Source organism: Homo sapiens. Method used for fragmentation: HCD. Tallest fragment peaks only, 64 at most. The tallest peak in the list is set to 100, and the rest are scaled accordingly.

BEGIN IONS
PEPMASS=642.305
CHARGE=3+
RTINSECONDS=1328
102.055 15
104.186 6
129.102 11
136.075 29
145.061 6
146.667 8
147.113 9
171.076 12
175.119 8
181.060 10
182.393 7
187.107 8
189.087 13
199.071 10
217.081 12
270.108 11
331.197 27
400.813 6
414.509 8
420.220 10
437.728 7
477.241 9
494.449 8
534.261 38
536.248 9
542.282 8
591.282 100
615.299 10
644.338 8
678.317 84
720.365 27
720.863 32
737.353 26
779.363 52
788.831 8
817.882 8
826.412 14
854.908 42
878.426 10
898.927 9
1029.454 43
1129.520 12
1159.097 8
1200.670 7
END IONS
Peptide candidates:
1. ESGPDLRYEVTSGGGGTSR, probability 99%
Chemical formula: C78H125N25O32; Calculated monoisotopic mass: 1923.8922 Da; Protein match: Desmoplakin (DSP, P15924); Location: 21-39
Peak annotations: 102.055 (a1+); 136.075 (Y immonium); 145.061 (internal SG); 175.119 (y1+); 189.087 (a2+); 199.071 (b2-H2O+); 217.081 (b2+); 270.108 (internal GPD); 420.220 (y4+); 477.241 (y5+); 534.261 (y6+); 591.282 (y7+); 615.299 (b11-H2O++); 678.317 (y8+); 720.365 (y14++); 720.863 (y14++ 13C); 737.353 (b7-H2O+); 779.363 (y9+); 817.882 (y16-NH3++); 826.412 (y16++); 854.908 (y17++); 878.426 (y10+); 1029.454 (b9-H2O+); 1129.520 (b10-NH3+)